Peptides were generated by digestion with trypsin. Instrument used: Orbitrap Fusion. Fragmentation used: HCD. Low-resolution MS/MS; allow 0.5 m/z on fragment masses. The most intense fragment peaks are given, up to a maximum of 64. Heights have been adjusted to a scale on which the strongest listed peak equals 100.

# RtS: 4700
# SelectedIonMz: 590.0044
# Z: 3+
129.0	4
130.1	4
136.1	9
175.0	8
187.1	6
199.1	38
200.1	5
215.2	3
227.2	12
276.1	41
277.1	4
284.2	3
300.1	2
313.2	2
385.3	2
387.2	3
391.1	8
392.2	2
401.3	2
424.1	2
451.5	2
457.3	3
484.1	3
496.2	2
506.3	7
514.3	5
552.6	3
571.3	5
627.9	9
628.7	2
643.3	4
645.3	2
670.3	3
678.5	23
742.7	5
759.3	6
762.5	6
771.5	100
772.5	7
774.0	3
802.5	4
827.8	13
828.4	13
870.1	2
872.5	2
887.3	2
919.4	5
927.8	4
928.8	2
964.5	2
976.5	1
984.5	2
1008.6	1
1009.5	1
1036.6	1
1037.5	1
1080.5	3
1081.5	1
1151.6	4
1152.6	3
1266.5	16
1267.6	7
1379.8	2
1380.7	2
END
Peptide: LLGETLLRLPGVN[Deamidated]DTR
Reliability: 95%
PTMs: deamidation on N13; Calculated mass: 1766.9890 Da; Precursor error: +1.3 ppm; Explained intensity: 63%; Cleavages seen: 11 of 15; Observed mass: 1766.991 Da
Fragment annotation: 771.5 is y14++, 276.1 is y2, 199.1 is a2, 678.5 is y12++, 828.4 is y15++, 227.2 is b2, 627.9 is y11++, 391.1 is y3, 175.0 is y1, 759.3 is y7, 762.5 is y14-H2O++, 514.3 is b5, 571.3 is y10++, 284.2 is b3, 645.3 is y6-NH3, 392.2 is y3 iso1, 872.5 is y8, 1009.5 is b9